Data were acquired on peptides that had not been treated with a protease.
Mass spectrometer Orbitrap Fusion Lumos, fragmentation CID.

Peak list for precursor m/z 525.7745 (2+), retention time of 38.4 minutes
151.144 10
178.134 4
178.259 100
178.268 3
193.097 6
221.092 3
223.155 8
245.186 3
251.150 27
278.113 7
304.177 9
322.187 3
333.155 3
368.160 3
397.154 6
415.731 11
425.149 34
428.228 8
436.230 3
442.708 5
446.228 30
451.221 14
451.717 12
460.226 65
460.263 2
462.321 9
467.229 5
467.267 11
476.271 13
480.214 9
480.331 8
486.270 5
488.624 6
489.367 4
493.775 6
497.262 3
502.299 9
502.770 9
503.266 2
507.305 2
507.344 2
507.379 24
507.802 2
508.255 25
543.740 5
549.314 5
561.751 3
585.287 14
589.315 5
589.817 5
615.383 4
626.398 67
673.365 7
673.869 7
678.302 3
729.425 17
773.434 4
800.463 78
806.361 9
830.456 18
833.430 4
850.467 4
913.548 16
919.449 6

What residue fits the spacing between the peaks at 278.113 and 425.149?
They sit 147.036 apart, and that matches methionine (M) with oxidation (residue mass 147.035).

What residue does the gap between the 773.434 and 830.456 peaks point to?
The match is glycine (G): gap 57.022, residue mass 57.021.

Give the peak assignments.
ion	m/z
y5	626.398
b8²⁺	460.226
b4	425.149
y7	830.456
b8-H2O²⁺	451.221
b8-NH3²⁺	451.717
y7²⁺	415.731
b7	806.361
b3	278.113
precursor-CH4SO²⁺	493.775
a2	193.097
b8	919.449
a4	397.154
y6	773.434
b6	678.302
y8²⁺	497.262
b2	221.092
y2	245.186

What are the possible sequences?
GYGM[Oxidation]PRQIL (0.99)
Probably mixed in: HLANIVERV (2+), giving b2 251.150, b3 322.187, b4 436.230, y4 502.299, b5 549.314, y5 615.383, y6 729.425, y7 800.463, y8 913.548